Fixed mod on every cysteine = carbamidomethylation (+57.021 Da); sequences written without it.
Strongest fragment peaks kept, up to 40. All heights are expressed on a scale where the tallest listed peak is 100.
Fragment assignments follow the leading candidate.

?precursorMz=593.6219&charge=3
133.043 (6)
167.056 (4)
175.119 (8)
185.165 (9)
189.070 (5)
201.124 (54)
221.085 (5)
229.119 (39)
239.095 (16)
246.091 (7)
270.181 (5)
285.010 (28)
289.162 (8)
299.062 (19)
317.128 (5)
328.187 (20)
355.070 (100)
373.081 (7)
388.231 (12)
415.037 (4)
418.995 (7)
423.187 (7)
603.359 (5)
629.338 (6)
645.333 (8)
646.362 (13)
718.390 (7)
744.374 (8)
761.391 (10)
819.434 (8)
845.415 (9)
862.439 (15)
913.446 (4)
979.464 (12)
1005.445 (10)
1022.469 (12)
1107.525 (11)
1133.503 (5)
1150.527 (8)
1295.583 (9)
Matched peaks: 175.12 y1 +R | 289.16 y2 +N | 388.23 y3 +V | 646.36 y5 +SK[+43.0058] | 761.39 y6 +D | 862.44 y7 +T | 1022.47 y8 +C | 1150.53 y10 +GA | 229.12 b2 +DI | 328.19 b3 +V | 629.34 b6 +IGM | 1133.50 b11 | 845.42 y7-NH3 | 1005.45 y8-NH3 | 201.12 a2 | 189.07 int GM | 246.09 int GMG | 270.18 int VIG | 317.13 int GMGA | 133.04 Imm-C(cam)
Possible identities: {"DIVIGMGACTDSK[+43.0058]VNR": "90%"}
Mods: carbamylation on K13
Precursor mass error: -0.7 ppm
Share of listed intensity explained: 48%
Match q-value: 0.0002
Source protein: Purine nucleoside phosphorylase DeoD-type (deoD, A0A144DXX3)

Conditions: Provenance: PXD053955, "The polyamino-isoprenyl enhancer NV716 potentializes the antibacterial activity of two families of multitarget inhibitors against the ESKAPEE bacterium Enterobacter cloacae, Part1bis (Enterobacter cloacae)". The specimen is from Enterobacter cloacae. Conditions of this sample: strain: ATCC 23355; material: cell lysate; extract: streptavidin enrichment of click-labelled proteins. Digested with trypsin. Instrument = Q Exactive Plus. These are deconvoluted peaks, so an ion of higher charge, the precursor included, can appear at its 1+ m/z.